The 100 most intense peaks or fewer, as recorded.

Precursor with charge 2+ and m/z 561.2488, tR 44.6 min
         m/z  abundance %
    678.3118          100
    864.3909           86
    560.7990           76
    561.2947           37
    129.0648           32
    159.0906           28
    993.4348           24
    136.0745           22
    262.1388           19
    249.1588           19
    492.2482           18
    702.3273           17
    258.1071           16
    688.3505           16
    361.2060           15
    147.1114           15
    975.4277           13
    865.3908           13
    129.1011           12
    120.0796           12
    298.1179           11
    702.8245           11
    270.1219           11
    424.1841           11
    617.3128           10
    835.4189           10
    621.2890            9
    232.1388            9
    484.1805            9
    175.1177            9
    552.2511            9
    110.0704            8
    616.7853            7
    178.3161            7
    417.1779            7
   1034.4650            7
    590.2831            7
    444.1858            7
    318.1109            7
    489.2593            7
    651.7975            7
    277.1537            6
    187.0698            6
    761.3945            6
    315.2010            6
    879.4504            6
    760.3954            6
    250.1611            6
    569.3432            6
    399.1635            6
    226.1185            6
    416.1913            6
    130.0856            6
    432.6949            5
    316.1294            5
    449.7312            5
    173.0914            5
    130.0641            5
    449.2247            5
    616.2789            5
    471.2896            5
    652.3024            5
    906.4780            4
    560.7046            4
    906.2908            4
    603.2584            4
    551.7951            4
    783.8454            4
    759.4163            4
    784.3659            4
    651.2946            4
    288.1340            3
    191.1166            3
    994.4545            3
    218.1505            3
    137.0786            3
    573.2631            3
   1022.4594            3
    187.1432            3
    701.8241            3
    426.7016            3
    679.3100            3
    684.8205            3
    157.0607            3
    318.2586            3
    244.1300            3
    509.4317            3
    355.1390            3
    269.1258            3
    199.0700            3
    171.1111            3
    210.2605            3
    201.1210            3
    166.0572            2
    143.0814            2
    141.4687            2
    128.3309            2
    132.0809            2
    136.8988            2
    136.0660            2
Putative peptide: GAEWGEMVDK
How sure: secure
Molecular formula: C48H72N12O17S
Explained intensity: 49%
Backbone bonds with an ion: 8 of 9
Protein match: JmjC domain-containing protein (FGENESH: predicted gene_5.504, A0A0K3CDV1)
Location: 503-512
Order not shown by the fragments: G1-A2
Peak identities: y1 at 147.1114 | y2 at 262.1388 | y3 at 361.2060 | y4 at 492.2482 | y5 at 621.2890 | y6 at 678.3118 | y7 at 864.3909 | y7++ at 432.6949 | y8 at 993.4348 | b2 at 129.0648 | b3 at 258.1071 | b4 at 444.1858 | y1-H2O at 129.1011 | y1-NH3 at 130.0856 | y2-H2O at 244.1300 | y7-NH3++ at 424.1841 | y8-H2O at 975.4277 | a4 at 416.1913 | precursor-H2O++ at 552.2511 | int(GE) at 187.0698 | int(EW-CO) at 288.1340 | int(EW-H2O) at 298.1179 | int(EW) at 316.1294 | int(GEM) at 318.1109 | int(GEMV) at 417.1779 | W immonium at 159.0906 | y6 13C at 679.3100 | y7 13C at 865.3908

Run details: The study covers Yarrowia lipolytica and Rhodotorula toruloides. Experimental condition: strain: IFO0880; material: cells; method: label-free data-dependent acquisition, Orbitrap Fusion Lumos. The peptides result from digestion with trypsin. The fragmentation method was HCD.